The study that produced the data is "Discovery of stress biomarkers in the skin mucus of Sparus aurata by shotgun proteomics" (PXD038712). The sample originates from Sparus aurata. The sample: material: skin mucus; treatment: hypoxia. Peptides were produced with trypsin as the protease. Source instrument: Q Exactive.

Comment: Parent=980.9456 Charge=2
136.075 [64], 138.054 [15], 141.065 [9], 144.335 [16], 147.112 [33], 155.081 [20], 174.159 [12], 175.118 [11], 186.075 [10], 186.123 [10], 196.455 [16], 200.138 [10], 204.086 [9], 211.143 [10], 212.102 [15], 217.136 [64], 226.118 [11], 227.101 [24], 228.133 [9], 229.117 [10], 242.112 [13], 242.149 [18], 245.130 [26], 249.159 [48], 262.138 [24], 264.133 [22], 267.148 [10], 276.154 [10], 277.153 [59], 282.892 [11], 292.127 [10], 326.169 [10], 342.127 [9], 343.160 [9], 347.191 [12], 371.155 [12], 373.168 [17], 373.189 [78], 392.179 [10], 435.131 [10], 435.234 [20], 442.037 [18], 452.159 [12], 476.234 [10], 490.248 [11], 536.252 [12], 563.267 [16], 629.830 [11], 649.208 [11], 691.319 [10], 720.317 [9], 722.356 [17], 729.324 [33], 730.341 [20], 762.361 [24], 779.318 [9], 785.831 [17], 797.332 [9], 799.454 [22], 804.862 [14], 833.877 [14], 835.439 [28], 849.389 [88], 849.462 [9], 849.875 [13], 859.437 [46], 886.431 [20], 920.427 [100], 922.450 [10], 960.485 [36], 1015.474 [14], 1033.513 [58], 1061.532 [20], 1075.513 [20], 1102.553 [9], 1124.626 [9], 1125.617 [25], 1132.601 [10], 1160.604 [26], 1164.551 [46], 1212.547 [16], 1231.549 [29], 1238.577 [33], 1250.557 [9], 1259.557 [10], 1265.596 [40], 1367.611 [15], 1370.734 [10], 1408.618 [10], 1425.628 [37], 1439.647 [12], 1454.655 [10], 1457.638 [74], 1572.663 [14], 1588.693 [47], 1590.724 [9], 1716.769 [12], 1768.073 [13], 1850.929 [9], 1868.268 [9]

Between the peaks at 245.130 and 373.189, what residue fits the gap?
The match is glutamine (Q): gap 128.059, residue mass 128.059.

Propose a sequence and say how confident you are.
MIQYC[Carbamidomethyl]TMLASAQSEAEK
P(correct): 99%
Also possible: nothing close

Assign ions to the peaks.
y9 = 920.427, y8 = 849.389, b3 = 373.189, Imm-Y = 136.075, a2 = 217.136, y10 = 1033.513, y14 = 1588.693, y11 = 1164.551, y12 = 1265.596, y13 = 1425.628, y1 = 147.112, b2 = 245.130, y7 = 762.361, y5 = 563.267, y15-H2O²⁺ = 849.875, b4 = 536.252, y3 = 347.191, int. QYC[Carbamidomethyl] = 452.159, y2 = 276.154, y6 = 691.319, y4 = 476.234, b6-H2O = 779.318, b6 = 797.332
Likely also present: FFGPGSEYDTPVNNPYR/2 at m/z 980.45, with y1 = 175.118, y3 = 435.234, y7 = 859.437, y8 = 960.485, y9 = 1075.513, y10 = 1238.577, y11 = 1367.611, y12 = 1454.655